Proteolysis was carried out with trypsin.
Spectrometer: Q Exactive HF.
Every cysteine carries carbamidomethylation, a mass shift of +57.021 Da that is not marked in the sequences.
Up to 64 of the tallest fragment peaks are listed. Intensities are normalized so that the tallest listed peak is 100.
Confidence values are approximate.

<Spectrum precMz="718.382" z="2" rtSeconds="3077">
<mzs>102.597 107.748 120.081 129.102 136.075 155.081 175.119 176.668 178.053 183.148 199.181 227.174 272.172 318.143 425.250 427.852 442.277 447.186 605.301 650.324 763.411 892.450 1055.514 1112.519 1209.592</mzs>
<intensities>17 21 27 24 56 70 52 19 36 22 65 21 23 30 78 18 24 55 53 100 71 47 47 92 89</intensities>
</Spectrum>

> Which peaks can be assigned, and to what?
136.08 Imm-Y, 155.08 int. PG, 175.12 y1, 199.18 a2, 227.17 b2, 272.17 y2, 318.14 int. PGY, 447.19 int. PGYE, 605.30 y10 2+, 650.32 y5, 763.41 y6, 892.45 y7, 1055.51 y8, 1112.52 y9, 1209.59 y10

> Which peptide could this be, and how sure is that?
ILPGYEISQYPR (confident)

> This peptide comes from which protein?
Rieske domain-containing protein (ASPBRDRAFT_43625, A0A1L9UKJ0), residues 133 to 144.